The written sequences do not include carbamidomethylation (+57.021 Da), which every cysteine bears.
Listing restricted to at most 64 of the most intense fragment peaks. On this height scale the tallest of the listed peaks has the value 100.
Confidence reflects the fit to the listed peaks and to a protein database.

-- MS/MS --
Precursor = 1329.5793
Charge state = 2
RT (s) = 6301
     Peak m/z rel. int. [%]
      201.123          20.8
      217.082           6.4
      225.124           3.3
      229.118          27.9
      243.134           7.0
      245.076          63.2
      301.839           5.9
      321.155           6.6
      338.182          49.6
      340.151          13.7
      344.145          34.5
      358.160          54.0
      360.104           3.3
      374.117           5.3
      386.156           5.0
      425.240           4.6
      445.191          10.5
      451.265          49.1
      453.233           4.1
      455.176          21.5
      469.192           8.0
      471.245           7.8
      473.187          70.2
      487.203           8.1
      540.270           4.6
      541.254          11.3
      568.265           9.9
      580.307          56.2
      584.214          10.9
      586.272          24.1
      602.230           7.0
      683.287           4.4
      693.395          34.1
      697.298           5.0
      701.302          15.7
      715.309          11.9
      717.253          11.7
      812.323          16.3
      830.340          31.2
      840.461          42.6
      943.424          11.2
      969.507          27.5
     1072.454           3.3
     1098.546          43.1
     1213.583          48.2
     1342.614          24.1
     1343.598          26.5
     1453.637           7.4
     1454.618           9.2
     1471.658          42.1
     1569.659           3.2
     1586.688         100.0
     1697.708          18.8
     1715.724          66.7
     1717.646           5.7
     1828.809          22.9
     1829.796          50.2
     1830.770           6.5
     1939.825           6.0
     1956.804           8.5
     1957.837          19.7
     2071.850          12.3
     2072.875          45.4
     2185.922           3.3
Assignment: DLDELDELEDEEDEEFLEIYR
Estimated confidence: high, 99%
Not ruled out: none in contention
Mass error: +1.8 ppm
Bonds covered: 18 of 20
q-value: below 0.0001
Protein match: Phosducin domain-containing protein (SMACR_01301, A0A8S8ZZS1)
Protein positions: 63-83
Organism: Sordaria macrospora
Residues the ladder does not order: D1-L2, Y20-R21
Fragment assignments: 201.123: a2 | 217.082: int. DE-CO | 225.124: int. EL-H2O | 229.118: b2 | 243.134: int. EL | 245.076: int. DE | 321.155: y2-NH3 | 338.182: y2 | 340.151: int. LDE-H2O | 344.145: b3 | 358.160: int. LDE | 374.117: int. EDE | 445.191: a4 | 451.265: y3 | 455.176: b4-H2O | 471.245: int. LDEL | 473.187: b4 | 487.203: int. ELDE | 568.265: b5-H2O | 580.307: y4 | 586.272: b5 | 683.287: b6-H2O | 693.395: y5 | 701.302: b6 | 812.323: b7-H2O | 830.340: b7 | 840.461: y6 | 943.424: b8 | 969.507: y7 | 1098.546: y8 | 1213.583: y9 | 1342.614: y10 | 1453.637: y11-H2O | 1454.618: y11-NH3 | 1471.658: y11 | 1569.659: y12-NH3 | 1586.688: y12 | 1697.708: y13-H2O | 1715.724: y13 | 1828.809: y14 | 1939.825: y15-H2O | 1957.837: y15 | 2072.875: y16

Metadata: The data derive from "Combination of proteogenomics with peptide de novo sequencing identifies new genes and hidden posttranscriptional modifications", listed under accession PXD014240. The biological source of the sample is Sordaria macrospora. Conditions of this sample: strain: R19027 (wild type); genotype: wild type; genome: PRJNA391581; material: mycelium; time: 7 days; medium: BMM liquid medium; method: trypsin digestion, pH 8. Protease used: trypsin.